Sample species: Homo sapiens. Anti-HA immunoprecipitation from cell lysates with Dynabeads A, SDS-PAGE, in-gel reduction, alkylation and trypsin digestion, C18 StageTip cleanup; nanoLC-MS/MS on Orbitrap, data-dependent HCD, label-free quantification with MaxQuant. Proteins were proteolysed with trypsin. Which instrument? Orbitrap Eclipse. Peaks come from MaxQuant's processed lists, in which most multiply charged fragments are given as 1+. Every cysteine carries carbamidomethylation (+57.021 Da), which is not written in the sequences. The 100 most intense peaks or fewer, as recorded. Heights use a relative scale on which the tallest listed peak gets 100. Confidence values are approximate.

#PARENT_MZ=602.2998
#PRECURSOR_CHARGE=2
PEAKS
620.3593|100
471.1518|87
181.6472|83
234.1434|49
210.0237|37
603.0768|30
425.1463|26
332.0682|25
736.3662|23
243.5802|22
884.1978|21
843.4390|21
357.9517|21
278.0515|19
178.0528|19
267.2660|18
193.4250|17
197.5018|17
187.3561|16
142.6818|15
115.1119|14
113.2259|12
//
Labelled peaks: y(2) +SK 234.1434, y(6) 620.3593, b(4) 471.1518
Call: [Gln->pyro-Glu]-QPM[Oxidation]DLSSVISK (prob. 90%)
Chemical formula: C51H86N12O19S
Intensity explained: 34%
Protein: ATPase family AAA domain-containing protein 2 (ATAD2, Q6PL18)
Protein positions: 1027-1037
Taxon: Homo sapiens
Neutral mass: 1202.585 Da
Order taken from the database: Q1-D4, S6-I9, S10-K11